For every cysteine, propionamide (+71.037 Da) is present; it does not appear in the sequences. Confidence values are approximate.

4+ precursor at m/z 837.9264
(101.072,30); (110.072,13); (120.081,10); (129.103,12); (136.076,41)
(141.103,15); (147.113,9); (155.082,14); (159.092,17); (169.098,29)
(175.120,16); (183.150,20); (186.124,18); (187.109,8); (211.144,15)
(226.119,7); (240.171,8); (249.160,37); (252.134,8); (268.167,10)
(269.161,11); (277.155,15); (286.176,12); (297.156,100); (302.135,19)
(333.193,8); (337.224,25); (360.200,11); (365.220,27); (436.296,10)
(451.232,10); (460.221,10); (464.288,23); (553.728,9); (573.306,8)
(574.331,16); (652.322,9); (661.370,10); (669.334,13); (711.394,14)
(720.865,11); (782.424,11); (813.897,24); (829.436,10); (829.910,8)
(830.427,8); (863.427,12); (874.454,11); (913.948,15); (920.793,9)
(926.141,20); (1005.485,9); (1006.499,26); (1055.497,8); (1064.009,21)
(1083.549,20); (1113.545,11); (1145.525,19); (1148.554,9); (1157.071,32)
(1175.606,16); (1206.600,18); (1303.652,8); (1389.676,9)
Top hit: YLPAQPGPIVSVDGQTVGEHQGLMYHTLGQR (confidence 0.99)
Modified residues: none | Elemental formula: C148H230N42O45S | Mass error: +1.3 ppm | Share of listed intensity explained: 75% | Backbone bonds with an ion: 19 of 30 | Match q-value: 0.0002 | Measured neutral mass: 3347.676 Da
Fragment ions:
- 175.120: y1
- 360.200: y3
- 574.331: y5
- 711.394: y6
- 874.454: y7
- 1005.485: y8
- 1175.606: y10
- 1303.652: y11
- 652.322: y11++
- 720.865: y12++
- 813.897: y14++
- 863.427: y15++
- 913.948: y16++
- 1006.499: y18++
- 1064.009: y19++
- 1113.545: y20++
- 1157.071: y21++
- 1206.600: y22++
- 926.141: y26+++
- 277.155: b2
- 573.306: b5
- 1055.497: y19-NH3++
- 1148.554: y21-NH3++
- 249.160: a2
- 141.103: internal PA-CO
- 155.082: internal PG
- 169.098: internal PA
- 183.150: internal LP-CO
- 187.109: internal VS
- 211.144: internal LP
- 226.119: internal QP
- 252.134: internal PGP
- 268.167: internal GPI
- 286.176: internal VSV
- 297.156: internal PAQ
- 302.135: internal SVD
- 365.220: internal PGPI
- 451.232: internal PAQPG
- 464.288: internal PGPIV
- 101.072: imm(Q)
- 110.072: imm(H)
- 136.076: imm(Y)

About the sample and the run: The digestion used trypsin. Spectra were acquired on Q Exactive.